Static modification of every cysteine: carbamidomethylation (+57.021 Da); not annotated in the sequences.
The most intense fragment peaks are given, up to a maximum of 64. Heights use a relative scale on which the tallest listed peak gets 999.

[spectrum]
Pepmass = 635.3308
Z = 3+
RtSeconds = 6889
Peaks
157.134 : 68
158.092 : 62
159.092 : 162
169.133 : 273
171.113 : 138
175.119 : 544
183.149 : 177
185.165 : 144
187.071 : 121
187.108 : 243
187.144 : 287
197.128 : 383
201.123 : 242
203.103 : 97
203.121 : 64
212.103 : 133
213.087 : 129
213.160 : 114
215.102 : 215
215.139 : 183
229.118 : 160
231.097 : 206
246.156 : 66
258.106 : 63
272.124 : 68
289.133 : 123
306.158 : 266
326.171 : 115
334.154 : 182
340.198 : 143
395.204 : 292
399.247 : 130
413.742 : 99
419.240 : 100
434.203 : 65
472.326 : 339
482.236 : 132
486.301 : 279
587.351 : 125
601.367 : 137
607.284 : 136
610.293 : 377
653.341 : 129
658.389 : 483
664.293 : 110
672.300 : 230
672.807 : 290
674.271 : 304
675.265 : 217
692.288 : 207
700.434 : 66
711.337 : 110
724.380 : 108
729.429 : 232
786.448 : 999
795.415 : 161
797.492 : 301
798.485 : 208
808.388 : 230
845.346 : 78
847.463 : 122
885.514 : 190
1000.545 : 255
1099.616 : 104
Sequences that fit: {"EEYGNVIVDVGAGEAILR": "99%"}
Calculated monoisotopic mass: 1902.9687 Da
Bonds covered: 10 of 17
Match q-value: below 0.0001
Protein match: Transcription termination/antitermination protein NusA (nusA, Q5LWL2)
Location: 153-170
Organism: Ruegeria pomeroyi
Peak labels:
* 158.092 = y1-NH3
* 175.119 = y1
* 231.097 = a2
* 272.124 = internal DVG
* 434.203 = internal YGNV
* 472.326 = y4
* 601.367 = y5
* 658.389 = y6
* 664.293 = a6
* 674.271 = b6-H2O
* 675.265 = b6-NH3
* 692.288 = b6
* 729.429 = y7
* 786.448 = y8
* 885.514 = y9
* 1000.545 = y10
* 1099.616 = y11

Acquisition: The study covers Alteromonas macleodii and Ruegeria pomeroyi DSS-3. Sample details: strain: DSS-3; material: cells; medium: acetate. The enzyme used for digestion was trypsin. Data acquired on Orbitrap Fusion.